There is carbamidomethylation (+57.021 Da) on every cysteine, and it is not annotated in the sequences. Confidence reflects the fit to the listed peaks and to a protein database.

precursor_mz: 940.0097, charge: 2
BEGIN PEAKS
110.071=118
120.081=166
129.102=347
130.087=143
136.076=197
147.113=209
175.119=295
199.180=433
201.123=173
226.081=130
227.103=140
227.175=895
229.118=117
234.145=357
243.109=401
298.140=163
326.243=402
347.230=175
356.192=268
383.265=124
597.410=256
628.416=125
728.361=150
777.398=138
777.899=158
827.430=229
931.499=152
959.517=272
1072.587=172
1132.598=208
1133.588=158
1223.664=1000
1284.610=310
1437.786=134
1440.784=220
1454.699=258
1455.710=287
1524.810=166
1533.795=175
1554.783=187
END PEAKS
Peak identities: y1+ 147.113, y2+ 234.145, y3+ 347.230, y13+ 1284.610, y15+ 1454.699, y16++ 777.398, b2+ 227.175, b3+ 326.243, b12+ 1132.598, y1-H2O+ 129.102, y1-NH3+ 130.087, a2+ 199.180, prec-NH3++ 931.499, y16++ M+1 777.899, y15+ M+1 1455.710
Sequence: ILVVGIGNSAADIASELSK, carrying a sodium ion in place of a proton (+21.982 Da) at an undetermined site
Confidence: uncertain

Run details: organism=Mus musculus. Experimental condition: genotype: wild type; material: bladder; extract: integral membrane fraction (carbonate-extracted); time: adult. Proteins were cut into peptides with trypsin.